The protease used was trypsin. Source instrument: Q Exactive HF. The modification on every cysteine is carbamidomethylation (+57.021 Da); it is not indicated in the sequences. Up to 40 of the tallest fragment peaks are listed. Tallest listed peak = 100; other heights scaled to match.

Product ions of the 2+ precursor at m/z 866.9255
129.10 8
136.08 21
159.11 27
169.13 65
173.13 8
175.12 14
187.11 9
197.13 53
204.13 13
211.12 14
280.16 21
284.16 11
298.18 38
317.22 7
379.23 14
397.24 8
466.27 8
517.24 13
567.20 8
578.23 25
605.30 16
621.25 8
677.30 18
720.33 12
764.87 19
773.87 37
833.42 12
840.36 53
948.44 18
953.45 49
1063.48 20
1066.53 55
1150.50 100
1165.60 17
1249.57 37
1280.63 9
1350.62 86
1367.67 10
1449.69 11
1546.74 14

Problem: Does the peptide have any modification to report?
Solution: No, none to report.

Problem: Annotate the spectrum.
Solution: y1-H2O (129.10), a2 (159.11), int. VP-CO (169.13), b2 (187.11), int. VP (197.13), y2 (204.13), int. PVT-H2O (280.16), b3 (284.16), int. PVT (298.18), y3 (317.22), int. VPVT (397.24), b5-H2O (466.27), y5 (605.30), y6 (720.33), y14-H2O(2+) (764.87), y14(2+) (773.87), y7 (833.42), y8 (948.44), y9 (1063.48), y10 (1150.50), y11 (1249.57), y12 (1350.62), y13 (1449.69), y14 (1546.74)

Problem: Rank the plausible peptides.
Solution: SVPVTVSDDLDCQLGK
Certainty: 99%
Probably co-isolated: YSNSDVIIYVGCGER [z=2] - y1 (175.12), b5 (567.20), y5 (578.23), y6 (677.30), y7 (840.36), y8 (953.45), y9 (1066.53), y10 (1165.60), y11 (1280.63), y12 (1367.67)